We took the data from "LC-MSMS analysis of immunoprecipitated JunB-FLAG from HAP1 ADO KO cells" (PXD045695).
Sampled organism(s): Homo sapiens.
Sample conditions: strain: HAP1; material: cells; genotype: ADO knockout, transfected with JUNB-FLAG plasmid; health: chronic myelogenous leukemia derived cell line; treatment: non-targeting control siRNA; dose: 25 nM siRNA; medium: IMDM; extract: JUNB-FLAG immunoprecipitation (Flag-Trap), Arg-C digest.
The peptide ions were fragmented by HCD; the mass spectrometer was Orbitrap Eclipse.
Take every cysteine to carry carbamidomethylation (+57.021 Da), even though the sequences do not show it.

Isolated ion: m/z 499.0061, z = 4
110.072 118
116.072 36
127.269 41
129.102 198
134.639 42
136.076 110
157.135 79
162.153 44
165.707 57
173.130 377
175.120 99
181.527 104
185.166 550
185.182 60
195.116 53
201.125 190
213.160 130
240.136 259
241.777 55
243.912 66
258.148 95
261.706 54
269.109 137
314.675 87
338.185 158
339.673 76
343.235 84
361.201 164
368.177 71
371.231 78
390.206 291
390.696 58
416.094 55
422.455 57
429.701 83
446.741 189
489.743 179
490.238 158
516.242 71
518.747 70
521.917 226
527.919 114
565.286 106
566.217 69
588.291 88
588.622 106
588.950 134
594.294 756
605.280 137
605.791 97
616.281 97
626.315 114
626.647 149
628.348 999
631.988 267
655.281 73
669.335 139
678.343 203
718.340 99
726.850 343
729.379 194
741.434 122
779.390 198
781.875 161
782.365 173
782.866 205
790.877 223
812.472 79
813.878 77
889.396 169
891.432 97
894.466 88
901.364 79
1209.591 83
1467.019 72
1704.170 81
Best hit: VLSLQDKSDDLTCKSQR (firm)
PTMs: only the fixed ones | Molecular formula: C81H141N25O31S | Calculated mass: 1991.9946 Da | Precursor mass error: +0.3 ppm | Explained intensity: 38% | Bonds covered: 12 of 16 | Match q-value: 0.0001 | Precursor neutral mass: 1991.995 Da
Matched peaks: 175.12 is y1; 390.21 is y3; 678.34 is y5; 339.67 is y5(2+); 779.39 is y6; 446.74 is y7(2+); 605.28 is y10(2+); 669.34 is y11(2+); 726.85 is y12(2+); 790.88 is y13(2+); 565.29 is y14(3+); 594.29 is y15(3+); 631.99 is y16(3+); 213.16 is b2; 718.34 is y12-NH3(2+); 781.88 is y13-H2O(2+); 782.37 is y13-NH3(2+); 185.17 is a2; 782.87 is y13-NH3(2+)+i